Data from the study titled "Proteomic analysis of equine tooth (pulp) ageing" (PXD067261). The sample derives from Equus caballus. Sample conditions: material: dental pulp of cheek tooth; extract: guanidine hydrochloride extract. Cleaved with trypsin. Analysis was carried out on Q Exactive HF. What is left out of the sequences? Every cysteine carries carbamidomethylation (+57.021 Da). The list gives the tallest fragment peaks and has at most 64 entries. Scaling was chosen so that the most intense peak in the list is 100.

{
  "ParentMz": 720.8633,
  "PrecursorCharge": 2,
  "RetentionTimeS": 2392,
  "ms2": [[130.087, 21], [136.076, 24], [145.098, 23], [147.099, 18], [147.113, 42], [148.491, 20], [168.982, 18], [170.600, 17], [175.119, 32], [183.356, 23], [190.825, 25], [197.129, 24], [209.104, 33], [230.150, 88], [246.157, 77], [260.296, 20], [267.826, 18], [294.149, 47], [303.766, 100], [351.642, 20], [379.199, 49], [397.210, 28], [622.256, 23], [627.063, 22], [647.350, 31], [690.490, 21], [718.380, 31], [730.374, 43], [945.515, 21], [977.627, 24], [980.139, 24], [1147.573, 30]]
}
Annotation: 230.150: y2-CH4SO; 379.199: b4-H2O; 294.149: y2; 730.374: y7-CH4SO; 147.113: y1; 647.350: b6; 718.380: b7; 1147.573: b11; 397.210: b4; 197.129: a2; 945.515: b9; 130.087: y1-NH3
Best candidate: [Gln->pyro-Glu]-QIATLHAQVSDM[Oxidation]K
Confidence in the match: 99%
Theoretical neutral mass: 1439.7079 Da | Order not shown by the fragments: Q1-T4, L5-H6, Q8-V9, S10-D11